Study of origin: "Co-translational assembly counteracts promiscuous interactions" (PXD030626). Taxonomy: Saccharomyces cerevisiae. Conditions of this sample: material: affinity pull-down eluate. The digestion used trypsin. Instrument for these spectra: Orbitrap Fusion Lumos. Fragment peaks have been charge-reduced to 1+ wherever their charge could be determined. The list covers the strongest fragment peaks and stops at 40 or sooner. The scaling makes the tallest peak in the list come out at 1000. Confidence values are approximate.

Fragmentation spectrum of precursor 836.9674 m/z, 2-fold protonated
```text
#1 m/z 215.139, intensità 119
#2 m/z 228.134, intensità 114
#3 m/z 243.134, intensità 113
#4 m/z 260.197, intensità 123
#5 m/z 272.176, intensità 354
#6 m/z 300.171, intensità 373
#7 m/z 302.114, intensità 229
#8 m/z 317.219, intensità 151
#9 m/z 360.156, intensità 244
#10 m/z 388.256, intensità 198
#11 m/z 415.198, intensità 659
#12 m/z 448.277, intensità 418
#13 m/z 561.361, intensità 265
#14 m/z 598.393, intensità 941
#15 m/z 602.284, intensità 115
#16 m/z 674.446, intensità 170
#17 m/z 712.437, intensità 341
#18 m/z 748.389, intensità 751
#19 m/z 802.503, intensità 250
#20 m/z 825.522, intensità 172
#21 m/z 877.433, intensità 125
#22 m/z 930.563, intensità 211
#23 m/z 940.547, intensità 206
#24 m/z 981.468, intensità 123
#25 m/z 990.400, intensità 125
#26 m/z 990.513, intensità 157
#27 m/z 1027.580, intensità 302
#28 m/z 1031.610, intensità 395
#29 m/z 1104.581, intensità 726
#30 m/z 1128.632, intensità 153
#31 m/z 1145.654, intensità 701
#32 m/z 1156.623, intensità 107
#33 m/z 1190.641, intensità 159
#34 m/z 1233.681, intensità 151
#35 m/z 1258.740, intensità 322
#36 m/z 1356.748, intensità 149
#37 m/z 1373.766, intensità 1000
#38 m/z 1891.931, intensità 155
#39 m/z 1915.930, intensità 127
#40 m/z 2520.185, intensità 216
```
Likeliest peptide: IWDLNTQQIISTLK
Probability: 99%
PTMs: none
Calculated monoisotopic mass: 1671.9196 Da
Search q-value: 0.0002
Protein: Probable di- and tripeptidase DUG2 (DUG2, P38149)
Residues: 311-324
Annotated peaks:
- 215.139: internal TL
- 228.134: internal LN
- 260.197: y2
- 272.176: a2
- 300.171: b2
- 302.114: internal WD
- 415.198: b3
- 448.277: y4
- 561.361: y5
- 674.446: y6
- 802.503: y7
- 930.563: y8
- 1031.610: y9
- 1128.632: y10-NH3
- 1145.654: y10
- 1258.740: y11
- 1356.748: y12-NH3
- 1373.766: y12